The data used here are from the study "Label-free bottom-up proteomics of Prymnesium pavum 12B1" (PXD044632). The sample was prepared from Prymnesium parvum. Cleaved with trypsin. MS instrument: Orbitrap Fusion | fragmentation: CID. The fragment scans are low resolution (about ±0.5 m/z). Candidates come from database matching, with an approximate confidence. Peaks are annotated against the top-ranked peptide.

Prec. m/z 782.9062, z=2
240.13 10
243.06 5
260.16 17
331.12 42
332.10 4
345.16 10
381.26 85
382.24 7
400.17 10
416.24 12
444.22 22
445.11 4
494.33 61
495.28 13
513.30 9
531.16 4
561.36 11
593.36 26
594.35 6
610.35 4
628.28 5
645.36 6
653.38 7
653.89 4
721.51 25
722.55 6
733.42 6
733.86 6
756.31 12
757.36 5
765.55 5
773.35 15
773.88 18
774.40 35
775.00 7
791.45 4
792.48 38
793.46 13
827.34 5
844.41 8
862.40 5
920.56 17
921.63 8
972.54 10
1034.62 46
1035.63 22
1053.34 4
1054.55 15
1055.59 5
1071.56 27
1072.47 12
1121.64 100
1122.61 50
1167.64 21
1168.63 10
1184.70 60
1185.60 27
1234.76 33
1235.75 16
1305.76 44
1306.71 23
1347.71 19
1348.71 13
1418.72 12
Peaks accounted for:
260.16: b2+
331.12: b3+
381.26: y3+
382.24: y3+ 13C
416.24: a4+
444.22: b4+
445.11: b4+ 13C
494.33: y4+
495.28: y4+ 13C
513.30: b5-H2O+
531.16: b5+
561.36: y10++
593.36: y5+
594.35: y5+ 13C
628.28: b6-NH3+
645.36: b6+
653.38: y12++
721.51: y6+
722.55: y6+ 13C
733.42: y13++
756.31: b7-NH3+
757.36: b7-NH3+ 13C
773.35: b7+
774.40: p-H2O++
792.48: y7+
793.46: y7+ 13C
827.34: b8-NH3+
844.41: b8+
920.56: y8+
921.63: y8+ 13C
972.54: b9+
1034.62: y9+
1035.63: y9+ 13C
1054.55: b10-NH3+
1055.59: b10-NH3+ 13C
1071.56: b10+
1072.47: b10+ 13C
1121.64: y10+
1122.61: y10+ 13C
1167.64: b11-NH3+
1168.63: b11-NH3+ 13C
1184.70: b11+
1185.60: b11+ 13C
1234.76: y11+
1235.75: y11+ 13C
1305.76: y12+
1306.71: y12+ 13C
1347.71: b12+
1348.71: b12+ 13C
1418.72: b13+
Sequence: VC(+57.02)ALSNQAQVIYAK
Chance of being right: 0.99
Molecular formula: C68H113N19O21S
Monoisotopic mass: 1563.8079 Da
Mass error: -6.4 ppm
Matched intensity: 92%
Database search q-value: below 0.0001
Organism: Prymnesium parvum
Precursor neutral mass: 1563.798 Da
Residues the ladder does not order: none